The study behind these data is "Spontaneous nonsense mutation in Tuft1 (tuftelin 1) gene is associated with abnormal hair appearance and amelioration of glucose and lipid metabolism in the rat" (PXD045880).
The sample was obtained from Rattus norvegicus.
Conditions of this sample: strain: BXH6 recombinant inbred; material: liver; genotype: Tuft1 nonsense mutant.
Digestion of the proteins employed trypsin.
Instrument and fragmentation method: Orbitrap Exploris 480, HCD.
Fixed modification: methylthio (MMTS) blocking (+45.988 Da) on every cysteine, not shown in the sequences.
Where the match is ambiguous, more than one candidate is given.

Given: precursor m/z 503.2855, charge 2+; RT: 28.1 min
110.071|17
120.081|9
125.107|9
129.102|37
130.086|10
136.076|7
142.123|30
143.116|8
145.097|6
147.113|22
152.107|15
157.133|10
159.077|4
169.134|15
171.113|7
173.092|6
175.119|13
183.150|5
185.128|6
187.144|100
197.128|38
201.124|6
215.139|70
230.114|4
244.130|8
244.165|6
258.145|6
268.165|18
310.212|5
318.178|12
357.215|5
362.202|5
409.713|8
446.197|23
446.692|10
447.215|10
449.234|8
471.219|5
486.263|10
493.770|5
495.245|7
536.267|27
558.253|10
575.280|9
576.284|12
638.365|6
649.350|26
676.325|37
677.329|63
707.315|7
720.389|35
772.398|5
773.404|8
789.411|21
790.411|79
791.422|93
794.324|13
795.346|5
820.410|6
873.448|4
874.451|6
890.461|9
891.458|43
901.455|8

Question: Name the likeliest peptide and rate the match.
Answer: LTAALSSSQK
Estimated probability: 0.99
Also possible: none

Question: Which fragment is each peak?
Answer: 147.113: y1 +K, 362.202: y3 +SQ, 449.234: y4 +S, 536.267: y5 +S, 649.350: y6 +L, 720.389: y7 +A, 791.422: y8 +A, 215.139: b2 +LT, 357.215: b4 +AA, 129.102: y1-18, 130.086: y1-17, 258.145: y2-17, 197.128: b2-18, 268.165: b3-18, 187.144: a2, 145.097: internal-TA-28, 157.133: internal-AL-28, 173.092: internal-TA, 185.128: internal-AL, 201.124: internal-LS, 244.130: internal-TAA
Apparently also in the isolation window: LTITQEGNK (2+), giving 318.178: y3, 447.215: y4, 575.280: y5, 676.325: y6, 789.411: y7, 890.461: y8